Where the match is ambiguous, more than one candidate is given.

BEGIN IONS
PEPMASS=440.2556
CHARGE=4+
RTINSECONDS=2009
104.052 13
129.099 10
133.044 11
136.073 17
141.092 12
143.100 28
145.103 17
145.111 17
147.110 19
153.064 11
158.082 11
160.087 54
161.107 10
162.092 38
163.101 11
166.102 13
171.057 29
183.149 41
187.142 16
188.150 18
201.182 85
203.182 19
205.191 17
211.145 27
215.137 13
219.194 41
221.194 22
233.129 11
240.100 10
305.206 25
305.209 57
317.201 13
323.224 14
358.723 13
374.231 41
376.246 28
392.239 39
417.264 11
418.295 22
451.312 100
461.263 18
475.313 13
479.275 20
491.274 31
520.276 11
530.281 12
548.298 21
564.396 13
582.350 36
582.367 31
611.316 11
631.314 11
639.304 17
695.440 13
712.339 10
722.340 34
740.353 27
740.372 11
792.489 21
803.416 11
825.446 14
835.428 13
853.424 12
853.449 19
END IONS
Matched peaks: 451.312 is y1 +K[+304.2054] | 582.367 is y2 +M | 695.440 is y3 +L | 792.489 is y4 +P | 392.239 is b1 +[+304.2054]-S | 479.275 is b2 +S | 639.304 is b3 +C[+57.0215] | 740.353 is b4 +T | 853.449 is b5 +I | 461.263 is b2-H2O | 722.340 is b4-H2O | 835.428 is b5-H2O | 611.316 is a3 | 825.446 is a5 | 104.052 is immonium M | 305.209 is intact tag
Best candidate: [+304.2054]-SSC[+57.0215]TIIPLMK[+304.2054]
Certainty: very high
Modified residues: an iTRAQ 8-plex tag on the N-terminus, carbamidomethylation on C3 and an iTRAQ 8-plex tag on K10; Molecular formula: C63[13C]14H136N18[15N]2O21S2; Mass error: -6.1 ppm; Protein match: Fatty acid synthase (Fasn, P19096); Residues: 777-786; Protein's organism: Mus musculus; Order taken from the database: none

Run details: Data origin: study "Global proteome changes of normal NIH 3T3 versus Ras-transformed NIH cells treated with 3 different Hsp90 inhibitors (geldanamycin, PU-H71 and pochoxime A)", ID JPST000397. Source species: Mus musculus. Sample details: material: cultured fibroblast cells; time: 24 h treatment; medium: DMEM with 10% fetal bovine serum; mixed in run: normal NIH-3T3 and Ras-transformed NIH-3T3 cells treated with vehicle (DMSO), geldanamycin, PU-H71 or pochoxime A. Cleavage enzyme: trypsin. The spectra were recorded on TripleTOF 5600.